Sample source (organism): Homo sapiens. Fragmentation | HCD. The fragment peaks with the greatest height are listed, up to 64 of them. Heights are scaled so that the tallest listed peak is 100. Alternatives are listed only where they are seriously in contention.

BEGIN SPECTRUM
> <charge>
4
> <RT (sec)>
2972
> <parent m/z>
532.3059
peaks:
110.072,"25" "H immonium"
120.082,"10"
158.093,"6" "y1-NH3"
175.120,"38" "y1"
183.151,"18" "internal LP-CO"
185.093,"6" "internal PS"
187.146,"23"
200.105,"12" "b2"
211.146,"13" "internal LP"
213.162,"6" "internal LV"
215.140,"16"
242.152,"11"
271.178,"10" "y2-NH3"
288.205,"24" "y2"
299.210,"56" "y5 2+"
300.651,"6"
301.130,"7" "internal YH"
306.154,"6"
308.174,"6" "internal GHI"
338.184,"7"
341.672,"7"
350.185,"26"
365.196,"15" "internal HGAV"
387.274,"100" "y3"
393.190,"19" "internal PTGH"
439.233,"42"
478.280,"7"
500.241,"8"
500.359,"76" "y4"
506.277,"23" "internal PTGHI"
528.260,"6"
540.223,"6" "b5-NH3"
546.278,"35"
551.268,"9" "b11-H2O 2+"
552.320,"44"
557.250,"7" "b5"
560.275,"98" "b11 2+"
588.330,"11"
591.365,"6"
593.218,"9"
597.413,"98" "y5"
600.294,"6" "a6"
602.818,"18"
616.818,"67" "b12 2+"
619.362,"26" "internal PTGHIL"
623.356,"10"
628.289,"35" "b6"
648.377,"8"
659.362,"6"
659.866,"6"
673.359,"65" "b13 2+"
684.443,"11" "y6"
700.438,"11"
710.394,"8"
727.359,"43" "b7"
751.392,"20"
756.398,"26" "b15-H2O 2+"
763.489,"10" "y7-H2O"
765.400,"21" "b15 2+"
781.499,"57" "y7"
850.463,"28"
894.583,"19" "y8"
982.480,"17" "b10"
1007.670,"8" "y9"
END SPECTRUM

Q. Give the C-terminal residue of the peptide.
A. The residue is arginine (R).

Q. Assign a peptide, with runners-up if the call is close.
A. AQYHGAVPTGHILPSPLVLR (secure, 99%)

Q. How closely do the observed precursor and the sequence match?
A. Referenced to the computed m/z of 532.3022, the error is +7.0 ppm.

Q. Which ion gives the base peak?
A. It is y3 at m/z 387.274: the last 3 residues (VLR), charge 1+.

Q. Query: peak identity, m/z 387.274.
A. m/z 387.274, ion y3, the last 3 residues (VLR), charge 1+.